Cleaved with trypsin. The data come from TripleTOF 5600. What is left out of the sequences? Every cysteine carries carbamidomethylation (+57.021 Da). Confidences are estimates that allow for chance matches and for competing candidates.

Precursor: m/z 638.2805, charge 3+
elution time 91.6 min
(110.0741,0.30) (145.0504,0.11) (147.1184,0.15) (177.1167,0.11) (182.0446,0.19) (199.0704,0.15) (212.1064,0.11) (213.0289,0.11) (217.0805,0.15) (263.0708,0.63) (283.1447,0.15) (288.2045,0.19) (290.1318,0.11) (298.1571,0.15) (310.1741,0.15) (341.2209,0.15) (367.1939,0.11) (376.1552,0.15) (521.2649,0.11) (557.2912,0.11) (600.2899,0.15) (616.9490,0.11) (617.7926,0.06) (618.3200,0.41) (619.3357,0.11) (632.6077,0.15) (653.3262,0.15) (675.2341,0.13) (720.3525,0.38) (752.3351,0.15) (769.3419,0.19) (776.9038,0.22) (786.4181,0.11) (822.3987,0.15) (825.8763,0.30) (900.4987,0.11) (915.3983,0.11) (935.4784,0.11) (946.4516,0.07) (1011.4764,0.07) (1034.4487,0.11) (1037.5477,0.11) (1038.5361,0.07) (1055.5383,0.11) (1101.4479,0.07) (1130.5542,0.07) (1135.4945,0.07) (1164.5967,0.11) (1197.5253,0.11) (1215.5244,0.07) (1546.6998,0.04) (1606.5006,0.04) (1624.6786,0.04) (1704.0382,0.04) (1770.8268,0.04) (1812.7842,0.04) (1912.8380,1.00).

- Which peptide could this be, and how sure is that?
  * DM[+15.9949]LTSDVHGRS[+79.9663]PPNYK: fairly confident

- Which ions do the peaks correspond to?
    110.0741 Imm-H
  199.0704 b2-CH4SO
  263.0708 b2
  310.1741 y2
  376.1552 b3
  521.2649 y4
  616.9490 p-CH4SO³⁺
  617.7926 y10²⁺
  618.3200 y5
  632.6077 p-NH3³⁺
  720.3525 y13-H3PO4²⁺
  769.3419 y13²⁺
  776.9038 y14-H3PO4²⁺
  825.8763 y14²⁺
  915.3983 b8
  1037.5477 y9-H3PO4
  1135.4945 y9
  1197.5253 b11-H3PO4

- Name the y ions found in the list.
  y2, y4, y5, y9, y10, y13 and y14.